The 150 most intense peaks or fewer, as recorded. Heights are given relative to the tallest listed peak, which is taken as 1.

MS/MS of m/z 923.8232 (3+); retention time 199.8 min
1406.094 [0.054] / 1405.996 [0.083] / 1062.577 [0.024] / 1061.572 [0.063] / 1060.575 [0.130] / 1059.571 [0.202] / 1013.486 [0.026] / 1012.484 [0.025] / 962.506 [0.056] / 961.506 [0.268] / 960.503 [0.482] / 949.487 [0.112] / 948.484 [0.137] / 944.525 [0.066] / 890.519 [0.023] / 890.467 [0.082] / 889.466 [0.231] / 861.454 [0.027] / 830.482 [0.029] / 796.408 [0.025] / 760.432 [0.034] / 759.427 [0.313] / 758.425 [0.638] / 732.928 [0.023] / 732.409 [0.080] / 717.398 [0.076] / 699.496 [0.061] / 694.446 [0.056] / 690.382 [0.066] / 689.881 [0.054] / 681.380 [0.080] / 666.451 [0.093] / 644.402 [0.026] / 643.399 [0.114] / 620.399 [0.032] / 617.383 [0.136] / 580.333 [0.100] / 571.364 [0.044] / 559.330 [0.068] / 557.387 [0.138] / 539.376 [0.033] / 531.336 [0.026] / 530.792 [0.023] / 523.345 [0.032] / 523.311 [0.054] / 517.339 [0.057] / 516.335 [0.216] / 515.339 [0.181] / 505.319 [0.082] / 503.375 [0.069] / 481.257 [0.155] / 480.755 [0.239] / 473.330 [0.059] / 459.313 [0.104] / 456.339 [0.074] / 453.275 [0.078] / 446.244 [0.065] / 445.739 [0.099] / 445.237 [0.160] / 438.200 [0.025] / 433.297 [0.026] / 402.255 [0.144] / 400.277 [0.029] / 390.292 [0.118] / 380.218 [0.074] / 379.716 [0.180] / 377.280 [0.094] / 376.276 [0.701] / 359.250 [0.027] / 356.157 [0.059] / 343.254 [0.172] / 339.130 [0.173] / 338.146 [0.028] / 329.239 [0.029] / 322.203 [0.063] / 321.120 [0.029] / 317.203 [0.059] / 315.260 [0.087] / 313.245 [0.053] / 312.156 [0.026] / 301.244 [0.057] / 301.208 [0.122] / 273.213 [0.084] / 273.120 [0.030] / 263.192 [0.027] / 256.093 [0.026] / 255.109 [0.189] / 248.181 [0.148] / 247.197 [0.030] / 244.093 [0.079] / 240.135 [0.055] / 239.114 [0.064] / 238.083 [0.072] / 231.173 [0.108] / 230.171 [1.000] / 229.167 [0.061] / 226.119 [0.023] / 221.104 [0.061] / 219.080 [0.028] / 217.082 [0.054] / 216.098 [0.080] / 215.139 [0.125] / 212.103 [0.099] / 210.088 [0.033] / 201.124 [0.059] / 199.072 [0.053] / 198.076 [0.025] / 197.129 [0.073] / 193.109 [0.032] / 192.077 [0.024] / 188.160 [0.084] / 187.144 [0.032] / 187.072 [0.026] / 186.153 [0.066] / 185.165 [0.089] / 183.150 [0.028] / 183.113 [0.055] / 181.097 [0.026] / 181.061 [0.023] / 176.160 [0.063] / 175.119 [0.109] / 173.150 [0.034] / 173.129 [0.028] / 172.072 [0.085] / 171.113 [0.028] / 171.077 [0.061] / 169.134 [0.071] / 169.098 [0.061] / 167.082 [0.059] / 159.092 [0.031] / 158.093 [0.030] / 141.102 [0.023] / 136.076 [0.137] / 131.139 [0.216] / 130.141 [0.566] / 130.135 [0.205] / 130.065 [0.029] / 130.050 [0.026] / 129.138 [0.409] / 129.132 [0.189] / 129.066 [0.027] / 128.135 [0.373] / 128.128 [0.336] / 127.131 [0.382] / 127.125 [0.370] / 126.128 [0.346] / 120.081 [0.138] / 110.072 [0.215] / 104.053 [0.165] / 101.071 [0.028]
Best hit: [TMT6plex]-ATLQDMAVLTNGTVISEDTGM[Oxidation]K[TMT6plex] (prob. 99%)
Modifications: a TMT 6/10/11-plex tag on the N-terminus, oxidation on M21 and a TMT 6/10/11-plex tag on K22 | Precursor error: +4.9 ppm | Matched intensity: 61% | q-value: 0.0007 | Source protein: Heat shock protein 60 (EMIHUDRAFT_459873, R1D6F2) | Protein positions: 328-349 | Measured neutral mass: 2768.448 Da | Residues whose order the peaks leave open: L9-I15, S16-E17
Marked peaks: 376.276 = y1 | 523.311 = y2 | 580.333 = y3 | 681.380 = y4 | 796.408 = y5 | 1012.484 = y7 | 301.208 = b1 | 402.255 = b2 | 515.339 = b3 | 643.399 = b4 | 758.425 = b5 | 889.466 = b6 | 960.503 = b7 | 1059.571 = b8 | 359.250 = y1-NH3 | 459.313 = y2-CH4SO | 516.335 = y3-CH4SO | 617.383 = y4-CH4SO | 732.409 = y5-CH4SO | 861.454 = y6-CH4SO | 948.484 = y7-CH4SO | 1061.572 = y8-CH4SO | 273.213 = a1 | 255.109 = int. TNG-H2O | 273.120 = int. TNG | 101.071 = Q immonium | 104.053 = M immonium | 230.171 = whole tag | 126.128 = tag reporter | 127.125 = tag reporter | 127.131 = tag reporter | 128.128 = tag reporter | 128.135 = tag reporter | 129.132 = tag reporter | 129.138 = tag reporter | 130.135 = tag reporter | 130.141 = tag reporter | 131.139 = tag reporter | 231.173 = whole tag isotope | 377.280 = y1 isotope | 517.339 = y3-CH4SO isotope | 644.402 = b4 isotope | 759.427 = b5 isotope | 760.432 = b5 2nd isotope | 890.467 = b6 isotope | 949.487 = y7-CH4SO isotope | 961.506 = b7 isotope | 962.506 = b7 2nd isotope | 1013.486 = y7 isotope | 1060.575 = b8 isotope | 1062.577 = y8-CH4SO isotope

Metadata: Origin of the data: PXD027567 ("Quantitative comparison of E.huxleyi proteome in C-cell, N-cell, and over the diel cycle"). The analysed material came from Emiliania huxleyi. Proteolysis: trypsin. The measurements used Q Exactive HF as the mass spectrometer and HCD for fragmentation.